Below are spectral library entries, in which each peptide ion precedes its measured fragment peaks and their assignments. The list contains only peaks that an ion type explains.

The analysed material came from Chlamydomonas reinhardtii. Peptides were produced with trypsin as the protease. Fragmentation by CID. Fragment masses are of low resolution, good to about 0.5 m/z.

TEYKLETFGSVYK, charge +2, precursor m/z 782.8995
'635.4','29' <b5>; '667.8','87' <y11(2+)>; '682.4','21' <y6-H2O>; '700.5','26' <y6>; '747.4','21' <b6-NH3>;
'764.3','85' <b6>; '773.8','56' <parent-H2O(2+)>; '801.4','30' <y7>; '930.5','73' <y8>; '931.5','30' <y8+i>;
'1043.6','100' <y9>; '1044.5','36' <y9+i>; '1171.7','22' <y10>
How sure: 99%

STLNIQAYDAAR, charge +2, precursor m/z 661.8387
'317.4','9' <y3>; '416.4','12' <b4>; '432.4','22' <y4>; '511.4','9' <b5-H2O or y9(2+)>; '512.4','28' <b5-NH3>;
'529.5','30' <b5>; '530.5','8' <b5+i>; '567.9','21' <y10(2+)>; '595.4','34' <y5>; '596.4','9' <y5+i>;
'640.4','14' <b6-NH3>; '653.1','35' <parent-H2O(2+)>; '666.4','20' <y6>; '667.4','9' <y6+i>; '711.4','10' <b7-NH3>;
'728.4','9' <b7>; '777.4','10' <y7-NH3>; '794.4','100' <y7>; '795.4','33' <y7+i>; '874.6','11' <b8-NH3>;
'875.7','7' <b8-NH3+i>; '907.4','27' <y8>; '908.5','11' <y8+i>; '1021.5','26' <y9>; '1022.5','12' <y9+i>
How sure: 99%